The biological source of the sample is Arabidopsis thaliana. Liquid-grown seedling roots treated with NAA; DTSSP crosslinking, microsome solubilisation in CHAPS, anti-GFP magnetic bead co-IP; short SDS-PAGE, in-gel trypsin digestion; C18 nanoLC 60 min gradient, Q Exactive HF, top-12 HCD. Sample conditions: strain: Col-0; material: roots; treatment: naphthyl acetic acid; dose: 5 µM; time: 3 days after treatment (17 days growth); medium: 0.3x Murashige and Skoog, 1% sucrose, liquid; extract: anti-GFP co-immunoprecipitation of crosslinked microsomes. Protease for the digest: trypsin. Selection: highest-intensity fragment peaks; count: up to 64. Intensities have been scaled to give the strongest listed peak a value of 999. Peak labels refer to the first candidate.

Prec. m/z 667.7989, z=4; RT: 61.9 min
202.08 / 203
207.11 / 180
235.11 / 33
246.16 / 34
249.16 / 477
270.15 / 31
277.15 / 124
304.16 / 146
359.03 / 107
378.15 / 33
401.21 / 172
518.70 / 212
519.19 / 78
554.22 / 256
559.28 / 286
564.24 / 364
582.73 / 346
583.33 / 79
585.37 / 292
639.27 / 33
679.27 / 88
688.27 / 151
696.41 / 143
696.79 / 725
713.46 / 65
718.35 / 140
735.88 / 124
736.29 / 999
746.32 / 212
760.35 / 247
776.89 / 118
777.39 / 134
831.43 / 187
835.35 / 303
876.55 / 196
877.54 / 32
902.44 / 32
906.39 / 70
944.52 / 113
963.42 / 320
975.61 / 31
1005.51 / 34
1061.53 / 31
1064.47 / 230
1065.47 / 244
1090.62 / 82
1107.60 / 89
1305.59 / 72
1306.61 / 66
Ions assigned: 304.16 (y2 +ER), 564.24 (y4 +ME), 679.27 (y5 +D), 736.29 (y6 +G), 835.35 (y7 +V), 906.39 (y8 +A), 963.42 (y9 +G), 1064.47 (y10 +T), 518.70 (b9 2+), 554.22 (b10 2+ +A), 582.73 (b11 2+ +G), 639.27 (b12 2+ +I), 696.79 (b13 2+ +D), 746.32 (b14 2+ +V), 688.27 (b13-NH3 2+), 1065.47 (y10 M+1)
Suggested sequence: AEHHTEGC[Carbamidomethyl]NAGIDVITGAVGDMEER (high)
Molecular formula: C107H170N34O42S2; Backbone bonds with an ion: 14 of 24; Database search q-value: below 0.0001; Neutral mass: 2667.166 Da